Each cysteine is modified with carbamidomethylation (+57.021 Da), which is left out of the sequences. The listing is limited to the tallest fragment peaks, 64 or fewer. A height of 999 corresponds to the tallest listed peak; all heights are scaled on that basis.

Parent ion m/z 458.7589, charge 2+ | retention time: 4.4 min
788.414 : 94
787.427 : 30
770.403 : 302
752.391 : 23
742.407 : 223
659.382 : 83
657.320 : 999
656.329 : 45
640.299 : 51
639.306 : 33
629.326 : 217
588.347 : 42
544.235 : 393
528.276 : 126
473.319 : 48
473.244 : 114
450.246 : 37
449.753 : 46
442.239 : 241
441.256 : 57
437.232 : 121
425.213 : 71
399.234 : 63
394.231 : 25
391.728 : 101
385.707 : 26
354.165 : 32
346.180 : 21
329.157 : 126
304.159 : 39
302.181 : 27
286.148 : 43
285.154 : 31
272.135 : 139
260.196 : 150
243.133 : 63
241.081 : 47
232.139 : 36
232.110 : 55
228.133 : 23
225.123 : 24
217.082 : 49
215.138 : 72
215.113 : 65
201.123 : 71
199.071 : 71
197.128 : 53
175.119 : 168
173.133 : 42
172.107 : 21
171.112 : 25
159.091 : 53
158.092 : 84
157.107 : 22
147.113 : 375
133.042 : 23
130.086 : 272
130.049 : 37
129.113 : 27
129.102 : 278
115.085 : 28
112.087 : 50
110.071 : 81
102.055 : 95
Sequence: LEREELK [0.40]; alternatively ERIEEIK [0.20]
Fragment ions (first sequence): 657.32: b5, 544.24: int(EREE), 147.11: y1, 770.40: b6, 129.10: y1-H2O, 130.09: y1-NH3, 742.41: a6, 629.33: a5, 260.20: y2, 528.28: b4, 102.06: immonium E, 215.14: a2, 399.23: b3, 243.13: b2, 640.30: b5-NH3, 112.09: immonium R-NH3, 449.75: prec-H2O(2+), 286.15: int(ER), 450.25: prec-NH3(2+), 639.31: b5-H2O, 129.11: immonium R, 385.71: b6(2+), 225.12: b2-H2O, 752.39: b6-H2O

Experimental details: Proteolytic enzyme: trypsin. Mass spectrometer: Orbitrap Fusion Lumos.